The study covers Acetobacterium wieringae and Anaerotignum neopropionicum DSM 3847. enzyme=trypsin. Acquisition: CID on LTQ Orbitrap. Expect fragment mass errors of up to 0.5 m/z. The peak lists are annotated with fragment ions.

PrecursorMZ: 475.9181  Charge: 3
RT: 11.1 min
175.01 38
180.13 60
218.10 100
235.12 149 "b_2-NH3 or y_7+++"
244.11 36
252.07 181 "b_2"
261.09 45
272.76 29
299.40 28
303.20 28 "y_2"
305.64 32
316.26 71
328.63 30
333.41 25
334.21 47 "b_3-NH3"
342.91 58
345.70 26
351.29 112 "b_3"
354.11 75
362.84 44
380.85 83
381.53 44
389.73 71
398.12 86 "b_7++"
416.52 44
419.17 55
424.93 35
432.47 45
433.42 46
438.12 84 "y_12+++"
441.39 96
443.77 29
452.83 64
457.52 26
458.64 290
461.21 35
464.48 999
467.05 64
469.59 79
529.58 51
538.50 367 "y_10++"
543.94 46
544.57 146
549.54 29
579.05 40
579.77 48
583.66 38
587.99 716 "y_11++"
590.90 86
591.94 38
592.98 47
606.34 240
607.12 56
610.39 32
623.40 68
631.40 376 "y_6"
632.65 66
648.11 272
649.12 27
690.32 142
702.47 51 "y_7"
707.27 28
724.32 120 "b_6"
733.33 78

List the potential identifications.
1. NHVMQNASGAIKR: 0.99

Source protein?
Fructose-1,6-bisphosphatase class 3 (fbp, A0ABY6HCZ3, Acetobacterium wieringae), residues 61 to 73.

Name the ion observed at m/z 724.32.
m/z 724.32 = b_6; the first 6 residues (NHVMQN), charge 1+.